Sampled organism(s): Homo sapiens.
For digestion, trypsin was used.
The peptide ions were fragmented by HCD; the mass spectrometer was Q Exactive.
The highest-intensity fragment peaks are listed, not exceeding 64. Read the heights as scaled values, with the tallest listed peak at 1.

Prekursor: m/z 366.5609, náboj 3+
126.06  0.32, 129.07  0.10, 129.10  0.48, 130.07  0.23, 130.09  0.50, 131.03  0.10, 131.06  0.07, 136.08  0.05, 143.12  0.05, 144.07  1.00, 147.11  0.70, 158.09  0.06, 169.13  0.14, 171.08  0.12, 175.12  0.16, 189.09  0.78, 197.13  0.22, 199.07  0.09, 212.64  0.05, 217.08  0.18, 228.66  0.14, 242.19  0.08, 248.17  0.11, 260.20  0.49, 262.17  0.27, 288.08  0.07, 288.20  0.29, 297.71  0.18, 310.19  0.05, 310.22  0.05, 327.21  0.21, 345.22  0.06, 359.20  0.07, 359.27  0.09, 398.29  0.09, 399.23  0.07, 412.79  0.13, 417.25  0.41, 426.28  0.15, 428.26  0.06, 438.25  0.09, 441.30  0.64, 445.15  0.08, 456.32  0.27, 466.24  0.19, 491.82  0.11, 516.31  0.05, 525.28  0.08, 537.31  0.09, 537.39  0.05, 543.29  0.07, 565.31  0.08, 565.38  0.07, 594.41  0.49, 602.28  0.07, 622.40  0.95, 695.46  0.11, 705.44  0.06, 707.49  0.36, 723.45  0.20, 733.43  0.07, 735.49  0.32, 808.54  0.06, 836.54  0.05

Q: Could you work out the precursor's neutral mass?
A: 1096.661 Da, calculated as (m/z − 1.00728) × 3.

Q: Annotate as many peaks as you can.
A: 147.11 -> y1 +K; 260.20 -> y2 +I; 359.27 -> y3 +V; 456.32 -> y4 +P; 228.66 -> y4 2+; 412.79 -> y7 2+ +LRV; 441.30 -> y8 2+ +G; 491.82 -> y9 2+ +T; 217.08 -> b2 +DT; 543.29 -> b5 +GLR; 129.10 -> y1-H2O; 130.09 -> y1-NH3; 242.19 -> y2-H2O; 199.07 -> b2-H2O; 525.28 -> b5-H2O; 189.09 -> a2; 327.21 -> GLR internal; 426.28 -> GLRV internal; 428.26 -> TGLR internal

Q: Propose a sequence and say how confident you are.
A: DTGLRVPVIK 99%

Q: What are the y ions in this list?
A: y1, y2, y3, y4, y7, y8 and y9.

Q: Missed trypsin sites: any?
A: 1 (after R5).

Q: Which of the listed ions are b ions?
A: b2 and b5.